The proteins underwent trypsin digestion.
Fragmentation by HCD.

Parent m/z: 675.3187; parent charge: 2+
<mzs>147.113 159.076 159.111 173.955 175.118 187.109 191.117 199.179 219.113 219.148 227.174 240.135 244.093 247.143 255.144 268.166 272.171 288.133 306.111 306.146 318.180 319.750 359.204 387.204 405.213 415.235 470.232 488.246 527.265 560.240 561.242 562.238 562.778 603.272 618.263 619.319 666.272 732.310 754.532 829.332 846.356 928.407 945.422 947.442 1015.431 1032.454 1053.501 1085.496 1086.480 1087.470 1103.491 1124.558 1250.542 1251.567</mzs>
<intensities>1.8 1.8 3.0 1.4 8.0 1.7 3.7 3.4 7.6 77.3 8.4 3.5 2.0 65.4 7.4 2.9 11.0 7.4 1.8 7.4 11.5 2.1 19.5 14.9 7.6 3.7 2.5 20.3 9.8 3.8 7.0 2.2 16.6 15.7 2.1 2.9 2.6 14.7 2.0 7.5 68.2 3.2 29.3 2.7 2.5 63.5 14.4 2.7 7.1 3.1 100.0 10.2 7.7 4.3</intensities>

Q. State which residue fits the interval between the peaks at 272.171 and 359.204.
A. A difference of 87.033 is observed; it matches serine (S), residue mass 87.032.

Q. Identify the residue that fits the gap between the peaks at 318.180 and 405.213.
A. The residue mass of serine (S) is 87.032, which matches the gap of 87.033.

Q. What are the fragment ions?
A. 159.08 -> int(AS), 159.11 -> int(SV-CO), 175.12 -> y1, 187.11 -> int(SV), 191.12 -> int(FA-CO), 219.11 -> int(FA), 219.15 -> a2, 244.09 -> int(NE), 247.14 -> b2, 255.14 -> y2-NH3, 272.17 -> y2, 288.13 -> int(FAS-H2O), 306.15 -> int(FAS), 318.18 -> b3, 359.20 -> y3, 387.20 -> b4-H2O, 405.21 -> b4, 470.23 -> y4-H2O, 488.25 -> y4, 603.27 -> y5, 732.31 -> y6, 829.33 -> y7-NH3, 846.36 -> y7, 928.41 -> y8-NH3, 945.42 -> y8, 1015.43 -> y9-NH3, 1032.45 -> y9, 1103.49 -> y10

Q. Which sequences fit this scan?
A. VFASVNEDESPR
How sure: 0.99
Other possibilities: nothing close